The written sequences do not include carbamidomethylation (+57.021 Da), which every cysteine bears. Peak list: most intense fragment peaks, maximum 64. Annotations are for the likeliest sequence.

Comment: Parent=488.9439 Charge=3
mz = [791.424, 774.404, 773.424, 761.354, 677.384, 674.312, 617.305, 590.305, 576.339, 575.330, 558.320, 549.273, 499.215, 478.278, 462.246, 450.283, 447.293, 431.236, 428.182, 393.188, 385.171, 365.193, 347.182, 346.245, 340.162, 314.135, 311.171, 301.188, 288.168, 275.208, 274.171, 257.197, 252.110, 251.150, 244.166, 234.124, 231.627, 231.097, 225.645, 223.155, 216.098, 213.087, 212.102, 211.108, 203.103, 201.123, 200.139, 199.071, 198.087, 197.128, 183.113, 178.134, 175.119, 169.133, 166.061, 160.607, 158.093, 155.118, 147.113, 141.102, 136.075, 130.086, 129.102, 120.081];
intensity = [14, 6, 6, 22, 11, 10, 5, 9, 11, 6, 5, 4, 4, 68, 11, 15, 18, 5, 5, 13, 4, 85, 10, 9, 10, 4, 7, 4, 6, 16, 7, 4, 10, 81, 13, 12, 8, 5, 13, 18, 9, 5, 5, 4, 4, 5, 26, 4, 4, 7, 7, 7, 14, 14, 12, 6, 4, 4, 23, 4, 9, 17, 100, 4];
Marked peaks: 147.113 (y1+ +K), 275.208 (y2+ +K), 346.245 (y3+ +A), 447.293 (y4+ +T), 576.339 (y5+ +E), 677.384 (y6+ +T), 791.424 (y7+ +N), 251.150 (b2+ +LH), 365.193 (b3+ +N), 478.278 (b4+ +I), 575.330 (b5+ +P), 288.168 (b5++), 129.102 (y1-H2O+), 130.086 (y1-NH3+), 257.197 (y2-H2O+), 558.320 (y5-H2O+), 774.404 (y7-NH3+), 347.182 (b3-H2O+), 223.155 (a2+), 450.283 (a4+), 169.133 (internal PV-CO), 197.128 (internal PV), 198.087 (internal NT-H2O), 200.139 (internal AK), 203.103 (internal TE-CO), 213.087 (internal TE-H2O), 216.098 (internal NT), 231.097 (internal TE), 252.110 (internal HN), 301.188 (internal TAK), 311.171 (internal PVN), 462.246 (internal HNIP)
Top candidate: LHNIPVNTETAKK
Confidence: high
Error: +0.2 ppm
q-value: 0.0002
Organism: Treponema denticola
Precursor neutral mass: 1463.810 Da
Order taken from the database: L1-H2

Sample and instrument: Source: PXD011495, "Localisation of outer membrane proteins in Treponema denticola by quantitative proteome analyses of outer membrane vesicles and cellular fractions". Sample organism: Treponema denticola ATCC 35405. Sample conditions: strain: ATCC 35405. Protease: trypsin. The experiment used Q Exactive as its mass spectrometer.